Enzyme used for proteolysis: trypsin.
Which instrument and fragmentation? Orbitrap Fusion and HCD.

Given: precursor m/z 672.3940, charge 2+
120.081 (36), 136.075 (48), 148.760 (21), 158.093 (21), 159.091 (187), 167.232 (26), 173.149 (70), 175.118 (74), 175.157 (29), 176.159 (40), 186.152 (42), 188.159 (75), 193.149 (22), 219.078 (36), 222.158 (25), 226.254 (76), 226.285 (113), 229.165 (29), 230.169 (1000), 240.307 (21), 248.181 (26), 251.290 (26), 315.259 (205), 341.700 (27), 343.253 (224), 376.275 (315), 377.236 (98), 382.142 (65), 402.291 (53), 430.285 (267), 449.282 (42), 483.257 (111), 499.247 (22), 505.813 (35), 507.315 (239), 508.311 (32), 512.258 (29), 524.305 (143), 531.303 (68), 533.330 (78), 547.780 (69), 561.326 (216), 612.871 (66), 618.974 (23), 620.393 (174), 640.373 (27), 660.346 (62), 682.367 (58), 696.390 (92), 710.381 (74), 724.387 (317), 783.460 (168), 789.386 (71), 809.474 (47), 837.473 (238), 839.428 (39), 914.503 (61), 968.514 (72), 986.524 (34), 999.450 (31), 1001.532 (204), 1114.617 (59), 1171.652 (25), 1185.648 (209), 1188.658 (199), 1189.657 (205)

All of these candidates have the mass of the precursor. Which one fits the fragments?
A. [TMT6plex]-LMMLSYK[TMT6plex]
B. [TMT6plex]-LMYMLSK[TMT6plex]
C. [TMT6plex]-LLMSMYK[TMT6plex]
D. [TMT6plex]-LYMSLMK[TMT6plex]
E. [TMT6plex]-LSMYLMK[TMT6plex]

E, namely [TMT6plex]-LSMYLMK[TMT6plex]. A count of matched b and y ions gives 4 for A, 4 for B, 4 for C, 8 for D and 12 for E.

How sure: 99%
Fragment assignments: 376.275: y1 +K[TMT6plex]; 507.315: y2 +M; 620.393: y3 +L; 783.460: y4 +Y; 914.503: y5 +M; 1001.532: y6 +S; 343.253: b1 +[TMT6plex]-L; 430.285: b2 +S; 561.326: b3 +M; 724.387: b4 +Y; 837.473: b5 +L; 968.514: b6 +M; 315.259: a1; 402.291: a2; 533.330: a3; 696.390: a4; 809.474: a5; 219.078: int SM; 382.142: int SMY; 136.075: imm. Y; 230.169: intact tag